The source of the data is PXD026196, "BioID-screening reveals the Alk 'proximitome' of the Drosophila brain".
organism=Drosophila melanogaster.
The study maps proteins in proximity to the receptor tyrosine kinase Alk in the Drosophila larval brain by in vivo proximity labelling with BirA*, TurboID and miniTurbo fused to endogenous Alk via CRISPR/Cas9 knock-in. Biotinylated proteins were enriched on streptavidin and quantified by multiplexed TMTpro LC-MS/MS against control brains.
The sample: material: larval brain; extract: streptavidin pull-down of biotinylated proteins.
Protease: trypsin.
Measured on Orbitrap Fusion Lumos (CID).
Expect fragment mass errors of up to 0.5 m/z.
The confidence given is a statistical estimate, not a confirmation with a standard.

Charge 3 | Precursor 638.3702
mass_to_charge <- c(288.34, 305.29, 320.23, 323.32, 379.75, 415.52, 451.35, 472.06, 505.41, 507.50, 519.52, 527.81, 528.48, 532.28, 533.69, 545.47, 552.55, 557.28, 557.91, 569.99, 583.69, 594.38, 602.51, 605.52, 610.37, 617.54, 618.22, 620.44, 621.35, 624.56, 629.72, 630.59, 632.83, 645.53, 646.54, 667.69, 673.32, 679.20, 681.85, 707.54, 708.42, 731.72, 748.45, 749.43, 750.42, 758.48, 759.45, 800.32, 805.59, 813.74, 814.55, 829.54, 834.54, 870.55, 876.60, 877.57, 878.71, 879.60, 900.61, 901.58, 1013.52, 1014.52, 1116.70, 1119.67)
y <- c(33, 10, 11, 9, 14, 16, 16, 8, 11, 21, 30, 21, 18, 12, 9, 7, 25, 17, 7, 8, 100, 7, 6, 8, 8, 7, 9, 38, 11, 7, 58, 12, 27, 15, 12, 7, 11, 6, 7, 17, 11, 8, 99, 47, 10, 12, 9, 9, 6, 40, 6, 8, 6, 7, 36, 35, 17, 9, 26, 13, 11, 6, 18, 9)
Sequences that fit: {"(tmtpro)-QVLIAAHQPAYELR": "99%"}
Mods: a TMTpro tag on the N-terminus
Monoisotopic mass: 1912.0855 Da
Precursor error: +1.7 ppm
Share of listed intensity explained: 45%
Backbone bonds with an ion: 8 of 13
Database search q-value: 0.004
Protein's organism: Drosophila melanogaster
Precursor neutral mass: 1912.089 Da
Order not fixed by the main ion series: Q1-L3, P9-A10, Y11-E12, L13-R14
Interpreted peaks:
m/z 288.34: y_2
m/z 507.50: y_8^2+
m/z 519.52: b_7^2+
m/z 583.69: b_8^2+
m/z 617.54: a_3
m/z 645.53: b_3
m/z 667.69: b_10^2+
m/z 748.45: y_6
m/z 749.43: y_6 iso1
m/z 758.48: b_4
m/z 813.74: b_12^2+
m/z 829.54: b_5
m/z 876.60: y_7
m/z 900.61: b_6
m/z 901.58: b_6 iso1
m/z 1013.52: y_8
m/z 1014.52: y_8 iso1